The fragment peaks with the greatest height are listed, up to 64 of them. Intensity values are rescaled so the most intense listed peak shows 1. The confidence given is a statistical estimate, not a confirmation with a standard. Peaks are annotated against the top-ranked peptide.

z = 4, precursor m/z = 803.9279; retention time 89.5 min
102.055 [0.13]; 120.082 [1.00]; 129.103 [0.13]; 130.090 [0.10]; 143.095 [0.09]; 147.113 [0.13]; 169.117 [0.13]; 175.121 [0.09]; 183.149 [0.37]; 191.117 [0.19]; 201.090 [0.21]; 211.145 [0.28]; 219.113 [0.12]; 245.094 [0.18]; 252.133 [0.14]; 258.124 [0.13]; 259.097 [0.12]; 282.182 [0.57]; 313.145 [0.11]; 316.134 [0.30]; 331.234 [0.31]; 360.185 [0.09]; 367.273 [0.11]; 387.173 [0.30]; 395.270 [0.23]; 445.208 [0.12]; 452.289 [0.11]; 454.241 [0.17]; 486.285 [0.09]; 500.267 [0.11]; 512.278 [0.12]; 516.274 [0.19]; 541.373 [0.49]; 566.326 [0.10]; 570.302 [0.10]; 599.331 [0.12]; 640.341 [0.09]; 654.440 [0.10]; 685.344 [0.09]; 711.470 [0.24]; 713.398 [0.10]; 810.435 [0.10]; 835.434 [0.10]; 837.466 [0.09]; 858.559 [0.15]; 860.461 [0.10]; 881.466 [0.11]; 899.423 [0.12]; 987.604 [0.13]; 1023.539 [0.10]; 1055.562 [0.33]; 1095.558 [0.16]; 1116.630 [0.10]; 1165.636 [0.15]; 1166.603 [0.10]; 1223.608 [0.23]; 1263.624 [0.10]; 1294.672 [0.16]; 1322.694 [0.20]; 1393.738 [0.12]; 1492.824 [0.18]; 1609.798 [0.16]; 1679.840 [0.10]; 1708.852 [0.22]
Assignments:
immonium E: 102.06
immonium F: 120.08
y1-H2O: 129.10
y1: 147.11
b3-CH4SO: 252.13
internal PIA: 282.18
b3: 316.13
y3: 331.23
b4: 387.17
internal LPIA: 395.27
y5: 541.37
y7: 711.47
b9-CH4SO: 835.43
y8: 858.56
b9: 899.42
y9: 987.60
b11: 1095.56
y10: 1116.63
b16: 1609.80
b17: 1708.85
Plausible peptides:
  APM(+15.99)APGTKEPVKDAAEVVAFAEEFGLPIAIK [0.90]
Calculated monoisotopic mass: 3211.6839 Da; Bond coverage: 13 of 30; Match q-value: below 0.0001; Observed mass: 3211.682 Da; Residues whose order the peaks leave open: A1-M3, P5-E9, P10-V11, K12-E16, V18-A21, G25-L26, P27-I28, A29-I30

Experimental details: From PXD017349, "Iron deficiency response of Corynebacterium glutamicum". Sample from Corynebacterium glutamicum ATCC 13032. Recorded for this sample: strain: ATCC 13032; genotype: wild type; material: cells; medium: glucose minimal medium; time: late exponential phase; treatment: regular iron; dose: 36 µM iron. Cleaved with trypsin. Recorded on TripleTOF 6600.